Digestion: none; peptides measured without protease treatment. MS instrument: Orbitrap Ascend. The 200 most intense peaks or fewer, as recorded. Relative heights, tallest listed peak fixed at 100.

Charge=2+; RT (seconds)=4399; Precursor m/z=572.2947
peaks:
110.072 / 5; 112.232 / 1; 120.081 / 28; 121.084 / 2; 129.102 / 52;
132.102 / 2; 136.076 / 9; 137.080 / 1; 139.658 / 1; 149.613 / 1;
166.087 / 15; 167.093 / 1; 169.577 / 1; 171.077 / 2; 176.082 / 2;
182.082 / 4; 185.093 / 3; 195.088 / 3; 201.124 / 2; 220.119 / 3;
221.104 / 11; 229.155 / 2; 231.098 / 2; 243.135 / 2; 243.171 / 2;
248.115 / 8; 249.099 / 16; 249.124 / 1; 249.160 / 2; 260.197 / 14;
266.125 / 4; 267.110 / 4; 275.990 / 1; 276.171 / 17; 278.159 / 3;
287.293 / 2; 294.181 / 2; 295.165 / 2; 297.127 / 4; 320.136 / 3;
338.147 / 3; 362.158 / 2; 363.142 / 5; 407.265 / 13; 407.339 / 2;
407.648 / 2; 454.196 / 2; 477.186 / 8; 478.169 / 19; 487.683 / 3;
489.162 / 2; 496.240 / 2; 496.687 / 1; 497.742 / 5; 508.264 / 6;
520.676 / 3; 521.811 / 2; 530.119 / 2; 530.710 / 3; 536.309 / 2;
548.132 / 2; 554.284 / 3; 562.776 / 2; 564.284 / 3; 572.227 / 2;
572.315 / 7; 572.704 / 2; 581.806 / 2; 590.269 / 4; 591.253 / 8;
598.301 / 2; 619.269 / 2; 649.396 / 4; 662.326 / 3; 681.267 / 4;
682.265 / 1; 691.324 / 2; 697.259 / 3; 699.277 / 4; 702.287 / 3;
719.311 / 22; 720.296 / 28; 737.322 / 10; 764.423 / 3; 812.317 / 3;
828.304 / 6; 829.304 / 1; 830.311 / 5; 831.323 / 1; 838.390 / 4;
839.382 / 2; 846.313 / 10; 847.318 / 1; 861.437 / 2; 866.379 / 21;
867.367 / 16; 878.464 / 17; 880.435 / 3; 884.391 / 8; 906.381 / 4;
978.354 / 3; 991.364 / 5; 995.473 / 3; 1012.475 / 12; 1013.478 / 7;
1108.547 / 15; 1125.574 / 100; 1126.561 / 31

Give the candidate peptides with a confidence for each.
QHNDLEFKL
Conf.: 99%
Alternatives: none in contention

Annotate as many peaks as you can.
720.296: b6-NH3, 120.081: immonium F, 719.311: b6-H2O, 866.379: b7-H2O, 478.169: b4-NH3, 878.464: y7, 276.171: int(FK), 867.367: b7-NH3, 249.099: b2-NH3, 260.197: y2, 407.265: y3, 737.322: b6, 591.253: b5-NH3, 248.115: b2-H2O, 477.186: b4-H2O, 884.391: b7, 508.264: y8^2+, 497.742: b8-H2O^2+, 363.142: b3-NH3, 110.072: immonium H, 590.269: b5-H2O, 649.396: y5, 266.125: b2, 764.423: y6, 243.135: int(LE), 536.309: y4, 861.437: y7-NH3, 243.171: y2-NH3, 362.158: b3-H2O, 132.102: y1, 121.084: immonium F isotope

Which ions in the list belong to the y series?
y1, y2, y3, y4, y5, y6, y7 and y8.